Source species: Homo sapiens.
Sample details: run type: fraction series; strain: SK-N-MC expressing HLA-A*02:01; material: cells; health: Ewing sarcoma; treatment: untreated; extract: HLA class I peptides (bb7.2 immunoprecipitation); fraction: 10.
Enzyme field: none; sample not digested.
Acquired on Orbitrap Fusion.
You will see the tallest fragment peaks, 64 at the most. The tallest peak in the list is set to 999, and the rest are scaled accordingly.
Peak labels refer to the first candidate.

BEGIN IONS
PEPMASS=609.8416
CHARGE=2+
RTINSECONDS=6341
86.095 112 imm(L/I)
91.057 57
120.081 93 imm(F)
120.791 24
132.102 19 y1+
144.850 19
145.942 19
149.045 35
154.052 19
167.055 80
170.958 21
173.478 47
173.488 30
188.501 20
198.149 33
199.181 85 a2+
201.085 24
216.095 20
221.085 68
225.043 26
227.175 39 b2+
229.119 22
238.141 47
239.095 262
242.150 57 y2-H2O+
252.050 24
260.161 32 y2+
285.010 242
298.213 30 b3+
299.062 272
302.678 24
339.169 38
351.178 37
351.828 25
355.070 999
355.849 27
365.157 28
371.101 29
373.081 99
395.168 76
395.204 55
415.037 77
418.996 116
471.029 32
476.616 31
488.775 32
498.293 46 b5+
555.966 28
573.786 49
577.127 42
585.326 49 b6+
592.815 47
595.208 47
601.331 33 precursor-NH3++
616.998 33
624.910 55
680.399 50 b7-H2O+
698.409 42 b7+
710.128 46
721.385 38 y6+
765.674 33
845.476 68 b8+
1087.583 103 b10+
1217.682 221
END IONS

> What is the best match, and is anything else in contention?
  ILAAESIFNQL, probability 0.99

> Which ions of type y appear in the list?
y1, y2 and y6.